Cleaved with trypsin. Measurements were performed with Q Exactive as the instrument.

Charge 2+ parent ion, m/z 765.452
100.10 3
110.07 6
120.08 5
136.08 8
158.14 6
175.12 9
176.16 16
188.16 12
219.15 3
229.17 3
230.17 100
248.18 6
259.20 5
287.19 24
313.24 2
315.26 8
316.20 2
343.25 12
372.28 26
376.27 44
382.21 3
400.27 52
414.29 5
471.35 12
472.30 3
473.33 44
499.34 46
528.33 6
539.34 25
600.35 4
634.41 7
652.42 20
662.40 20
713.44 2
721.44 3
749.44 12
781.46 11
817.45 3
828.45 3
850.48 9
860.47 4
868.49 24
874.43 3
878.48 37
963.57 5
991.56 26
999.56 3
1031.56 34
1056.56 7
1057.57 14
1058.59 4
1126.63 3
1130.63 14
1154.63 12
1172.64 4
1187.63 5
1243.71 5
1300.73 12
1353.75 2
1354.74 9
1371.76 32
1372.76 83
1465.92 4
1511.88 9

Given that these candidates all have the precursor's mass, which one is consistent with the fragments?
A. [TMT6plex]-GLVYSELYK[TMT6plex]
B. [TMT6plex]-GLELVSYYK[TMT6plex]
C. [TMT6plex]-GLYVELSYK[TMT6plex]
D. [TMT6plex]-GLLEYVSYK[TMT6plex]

Answer A: [TMT6plex]-GLVYSELYK[TMT6plex].

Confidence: 0.99
Marked peaks:
* 376.27 = y1
* 539.34 = y2
* 652.42 = y3
* 781.46 = y4
* 868.49 = y5
* 1031.56 = y6
* 1130.63 = y7
* 1243.71 = y8
* 287.19 = b1
* 400.27 = b2
* 499.34 = b3
* 662.40 = b4
* 749.44 = b5
* 878.48 = b6
* 991.56 = b7
* 1154.63 = b8
* 634.41 = y3-H2O
* 850.48 = y5-H2O
* 860.47 = b6-H2O
* 259.20 = a1
* 372.28 = a2
* 471.35 = a3
* 721.44 = a5
* 963.57 = a7
* 1126.63 = a8
* 136.08 = immonium Y
* 230.17 = tag ion